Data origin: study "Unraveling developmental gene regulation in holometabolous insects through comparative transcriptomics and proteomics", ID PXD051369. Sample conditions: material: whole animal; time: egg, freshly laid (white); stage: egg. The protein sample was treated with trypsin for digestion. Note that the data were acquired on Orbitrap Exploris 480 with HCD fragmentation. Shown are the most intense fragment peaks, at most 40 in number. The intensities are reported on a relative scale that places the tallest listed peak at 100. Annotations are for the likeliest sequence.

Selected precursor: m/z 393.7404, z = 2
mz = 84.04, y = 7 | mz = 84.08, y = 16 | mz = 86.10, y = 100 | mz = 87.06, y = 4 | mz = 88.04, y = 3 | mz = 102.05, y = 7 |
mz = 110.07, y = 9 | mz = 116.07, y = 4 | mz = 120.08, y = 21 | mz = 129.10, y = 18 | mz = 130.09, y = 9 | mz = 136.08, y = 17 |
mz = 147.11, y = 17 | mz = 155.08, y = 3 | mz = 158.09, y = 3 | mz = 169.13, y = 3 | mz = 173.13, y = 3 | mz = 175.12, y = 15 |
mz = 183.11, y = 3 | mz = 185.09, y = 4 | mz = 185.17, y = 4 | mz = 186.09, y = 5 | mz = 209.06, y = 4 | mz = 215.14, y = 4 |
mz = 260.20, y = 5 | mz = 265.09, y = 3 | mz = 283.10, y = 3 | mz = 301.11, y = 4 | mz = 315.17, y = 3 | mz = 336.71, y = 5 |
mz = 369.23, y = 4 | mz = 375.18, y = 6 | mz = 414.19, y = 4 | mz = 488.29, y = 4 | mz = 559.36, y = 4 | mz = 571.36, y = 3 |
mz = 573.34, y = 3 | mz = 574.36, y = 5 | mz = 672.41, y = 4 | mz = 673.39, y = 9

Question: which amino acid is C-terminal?
Lysine, K.

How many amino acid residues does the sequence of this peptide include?
It contains 7 residues.

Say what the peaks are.
84.08 [immonium K-NH3] | 86.10 [immonium L/I] | 87.06 [immonium N] | 88.04 [immonium D] | 129.10 [y1-H2O] | 130.09 [y1-NH3] | 147.11 [y1] | 158.09 [int NA-CO] | 186.09 [int NA] | 260.20 [y2] | 301.11 [int NAD] | 414.19 [b4] | 559.36 [y5] | 673.39 [y6]

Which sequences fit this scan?
  INADLIK [strong]

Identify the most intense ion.
The identity of the m/z 86.10 peak is immonium L/I: the immonium ion of leucine or isoleucine.